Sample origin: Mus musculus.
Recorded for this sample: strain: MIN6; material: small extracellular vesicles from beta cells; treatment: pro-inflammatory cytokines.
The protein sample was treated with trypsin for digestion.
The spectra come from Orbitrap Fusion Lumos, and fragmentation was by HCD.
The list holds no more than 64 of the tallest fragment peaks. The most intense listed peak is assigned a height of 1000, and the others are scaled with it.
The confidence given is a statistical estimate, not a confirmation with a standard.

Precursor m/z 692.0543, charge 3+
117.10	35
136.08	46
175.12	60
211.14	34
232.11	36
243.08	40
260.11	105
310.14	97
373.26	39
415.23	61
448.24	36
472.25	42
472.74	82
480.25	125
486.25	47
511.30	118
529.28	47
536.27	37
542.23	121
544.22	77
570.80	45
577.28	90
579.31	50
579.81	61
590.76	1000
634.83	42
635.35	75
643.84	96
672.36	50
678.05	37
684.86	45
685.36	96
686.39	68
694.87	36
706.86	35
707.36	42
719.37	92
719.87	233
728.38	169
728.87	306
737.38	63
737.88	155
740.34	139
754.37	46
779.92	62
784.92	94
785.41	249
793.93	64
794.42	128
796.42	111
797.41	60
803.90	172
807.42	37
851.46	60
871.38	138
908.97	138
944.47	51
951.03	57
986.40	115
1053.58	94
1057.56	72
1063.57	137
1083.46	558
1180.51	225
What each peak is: 136.08 immonium Y; 175.12 y1; 373.26 y3; 511.30 y8 2+; 686.39 parent-NH3 3+; 784.92 b13-H2O 2+; 785.41 b13-NH3 2+; 851.46 b14 2+; 1053.58 b9
Sequence: LQRIEGLQDYTIRDVVR (0.90)
Mods: none
Intensity explained: 12%
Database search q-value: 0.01